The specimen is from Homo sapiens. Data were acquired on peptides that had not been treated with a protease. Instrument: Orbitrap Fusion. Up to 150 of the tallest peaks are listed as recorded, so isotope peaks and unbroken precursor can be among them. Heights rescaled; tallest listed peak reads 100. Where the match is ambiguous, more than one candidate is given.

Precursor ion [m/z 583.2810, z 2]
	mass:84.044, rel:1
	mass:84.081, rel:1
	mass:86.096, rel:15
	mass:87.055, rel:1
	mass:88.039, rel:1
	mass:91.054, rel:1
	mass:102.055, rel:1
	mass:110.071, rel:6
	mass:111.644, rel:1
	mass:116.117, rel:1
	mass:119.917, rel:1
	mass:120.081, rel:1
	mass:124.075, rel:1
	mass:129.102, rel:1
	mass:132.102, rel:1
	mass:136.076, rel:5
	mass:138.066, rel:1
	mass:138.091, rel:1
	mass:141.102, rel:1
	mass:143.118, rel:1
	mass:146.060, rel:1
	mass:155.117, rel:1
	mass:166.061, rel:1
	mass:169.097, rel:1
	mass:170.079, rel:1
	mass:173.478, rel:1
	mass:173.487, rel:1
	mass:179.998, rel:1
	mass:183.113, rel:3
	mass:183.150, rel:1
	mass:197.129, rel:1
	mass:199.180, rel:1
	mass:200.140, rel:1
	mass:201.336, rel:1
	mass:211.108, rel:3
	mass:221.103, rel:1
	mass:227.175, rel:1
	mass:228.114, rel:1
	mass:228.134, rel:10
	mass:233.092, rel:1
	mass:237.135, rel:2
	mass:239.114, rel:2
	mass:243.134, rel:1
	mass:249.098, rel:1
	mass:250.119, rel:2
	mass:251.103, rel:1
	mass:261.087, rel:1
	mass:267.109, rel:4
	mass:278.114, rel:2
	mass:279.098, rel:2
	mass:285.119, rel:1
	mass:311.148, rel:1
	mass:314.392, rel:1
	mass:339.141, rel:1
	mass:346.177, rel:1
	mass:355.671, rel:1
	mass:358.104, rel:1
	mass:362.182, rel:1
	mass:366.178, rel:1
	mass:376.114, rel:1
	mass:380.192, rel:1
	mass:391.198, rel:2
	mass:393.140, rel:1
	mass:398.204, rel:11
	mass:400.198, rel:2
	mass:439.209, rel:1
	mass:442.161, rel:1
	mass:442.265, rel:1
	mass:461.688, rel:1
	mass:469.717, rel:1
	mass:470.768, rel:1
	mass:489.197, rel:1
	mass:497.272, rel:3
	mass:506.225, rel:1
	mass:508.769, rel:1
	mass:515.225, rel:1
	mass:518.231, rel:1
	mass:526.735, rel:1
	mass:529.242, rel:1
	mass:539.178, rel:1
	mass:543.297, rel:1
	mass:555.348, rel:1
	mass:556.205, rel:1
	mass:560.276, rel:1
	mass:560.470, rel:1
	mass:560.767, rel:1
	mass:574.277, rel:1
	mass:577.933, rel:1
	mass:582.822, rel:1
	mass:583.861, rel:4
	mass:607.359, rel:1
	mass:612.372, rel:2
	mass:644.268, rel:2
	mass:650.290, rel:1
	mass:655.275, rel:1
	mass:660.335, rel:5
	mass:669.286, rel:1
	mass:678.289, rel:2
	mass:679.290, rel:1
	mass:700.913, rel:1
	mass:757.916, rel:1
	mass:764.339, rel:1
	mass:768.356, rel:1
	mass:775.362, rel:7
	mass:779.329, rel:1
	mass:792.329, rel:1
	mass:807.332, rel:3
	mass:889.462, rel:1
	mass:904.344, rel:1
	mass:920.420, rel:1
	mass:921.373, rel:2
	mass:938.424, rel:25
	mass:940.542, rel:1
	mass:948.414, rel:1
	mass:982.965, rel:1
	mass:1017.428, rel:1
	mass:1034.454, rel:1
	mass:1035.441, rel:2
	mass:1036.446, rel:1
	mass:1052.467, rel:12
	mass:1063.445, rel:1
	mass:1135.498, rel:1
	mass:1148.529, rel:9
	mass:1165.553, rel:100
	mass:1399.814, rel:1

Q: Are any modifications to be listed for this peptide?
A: The answer is no.

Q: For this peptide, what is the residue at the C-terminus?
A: That is leucine or isoleucine (L/I).

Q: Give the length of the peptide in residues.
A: It has 9 residues.

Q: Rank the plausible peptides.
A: INYDYVHEL (high, 99%)

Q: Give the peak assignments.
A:
ion	m/z
Imm-E-H2O	84.044
Imm-L/I	86.096
Imm-N	87.055
Imm-D	88.039
Imm-E	102.055
Imm-H	110.071
y1	132.102
Imm-Y	136.076
a2	200.140
b2-NH3	211.108
b2	228.134
internal VH	237.135
internal HE-CO	239.114
y2-H2O	243.134
internal HE-H2O	249.098
internal NY-CO	250.119
internal YD-CO	251.103
internal HE	267.109
internal NY	278.114
internal YD	279.098
internal VHE	366.178
y3-H2O	380.192
b3	391.198
internal NYD	393.140
y3	398.204
internal YVH	400.198
internal YDY	442.161
y7²⁺	469.717
b4-NH3	489.197
y4	497.272
b4	506.225
internal DYVH	515.225
y8²⁺	526.735
internal YVHE	529.242
internal NYDY	556.205
p-H2O²⁺	574.277
y5	660.335
b5	669.286
b6	768.356
y6	775.362
y7-H2O	920.420
y7	938.424
b8-NH3	1017.428
b8	1034.454
y8-NH3	1035.441
y8-NH3 13C	1036.446
y8	1052.467
p	1165.553

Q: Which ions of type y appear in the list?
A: y1, y3, y4, y5, y6, y7 and y8.

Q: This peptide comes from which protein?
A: Zinc finger CCCH domain-containing protein 13 (ZC3H13, Q5T200), residues 156 to 164.

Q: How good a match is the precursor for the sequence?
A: From the calculated m/z, 583.2798, an error of +2.0 ppm follows.